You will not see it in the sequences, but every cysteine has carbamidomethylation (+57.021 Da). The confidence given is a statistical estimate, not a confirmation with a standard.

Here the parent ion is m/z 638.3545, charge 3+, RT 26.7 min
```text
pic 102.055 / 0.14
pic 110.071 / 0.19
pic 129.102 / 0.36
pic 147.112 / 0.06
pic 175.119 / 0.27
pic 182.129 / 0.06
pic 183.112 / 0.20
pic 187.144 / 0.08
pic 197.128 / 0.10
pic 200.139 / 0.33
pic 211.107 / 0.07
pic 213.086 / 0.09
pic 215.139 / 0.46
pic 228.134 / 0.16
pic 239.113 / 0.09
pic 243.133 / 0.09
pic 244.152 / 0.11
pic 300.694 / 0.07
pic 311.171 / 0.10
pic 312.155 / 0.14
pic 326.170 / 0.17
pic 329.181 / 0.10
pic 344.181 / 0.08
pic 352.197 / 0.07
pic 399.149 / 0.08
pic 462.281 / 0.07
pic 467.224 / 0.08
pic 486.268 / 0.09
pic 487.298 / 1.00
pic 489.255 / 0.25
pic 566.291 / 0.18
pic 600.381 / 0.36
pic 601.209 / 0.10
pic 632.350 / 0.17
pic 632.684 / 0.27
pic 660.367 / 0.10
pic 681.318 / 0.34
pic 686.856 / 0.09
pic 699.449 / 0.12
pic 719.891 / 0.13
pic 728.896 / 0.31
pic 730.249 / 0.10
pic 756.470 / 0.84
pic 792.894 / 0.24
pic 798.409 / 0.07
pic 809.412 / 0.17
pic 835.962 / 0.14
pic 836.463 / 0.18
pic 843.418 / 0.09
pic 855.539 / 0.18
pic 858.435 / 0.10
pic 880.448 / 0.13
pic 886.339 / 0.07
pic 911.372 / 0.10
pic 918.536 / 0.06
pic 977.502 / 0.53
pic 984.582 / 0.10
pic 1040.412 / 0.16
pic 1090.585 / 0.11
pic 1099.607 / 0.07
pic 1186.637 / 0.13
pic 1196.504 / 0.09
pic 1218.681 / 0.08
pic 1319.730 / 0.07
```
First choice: EITIHTKLPAKDVYER (99%)
Calculated mass: 1912.0418 Da | Error: -0.1 ppm | Share of listed intensity explained: 47% | Cleavages seen: 13 of 15 | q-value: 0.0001 | Protein: Podocalyxin (PODXL, O00592) | Location: 412-427 | Organism: Homo sapiens | Observed mass: 1912.042 Da | Order not fixed by the main ion series: E1-I2, Y14-E15
Explained peaks: a1 = 102.06; Imm-H = 110.07; y1 = 175.12; internal AK = 200.14; a2 = 215.14; internal HT = 239.11; b2 = 243.13; b3-H2O = 326.17; b3 = 344.18; internal TIH = 352.20; y3 = 467.22; y8++ = 489.26; y4 = 566.29; parent-H2O+++ = 632.35; parent-H2O+++ 13C = 632.68; y11++ = 660.37; y5 = 681.32; y12-H2O++ = 719.89; y12++ = 728.90; y6 = 809.41; y14++ = 835.96; y14++ 13C = 836.46; y7 = 880.45; b8-H2O = 918.54; y8 = 977.50; y9 = 1090.59; y10 = 1218.68; y11 = 1319.73

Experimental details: Organism(s): Homo sapiens. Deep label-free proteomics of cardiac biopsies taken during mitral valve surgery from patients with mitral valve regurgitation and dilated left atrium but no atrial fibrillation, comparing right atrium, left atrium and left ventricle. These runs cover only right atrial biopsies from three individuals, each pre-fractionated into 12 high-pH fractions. Recorded for this sample: material: right atrium biopsy; clinical group: mitral valve regurgitation; fraction: 3. The peptides result from digestion with trypsin. The mass spectrometer used was Q Exactive, with HCD as the fragmentation method.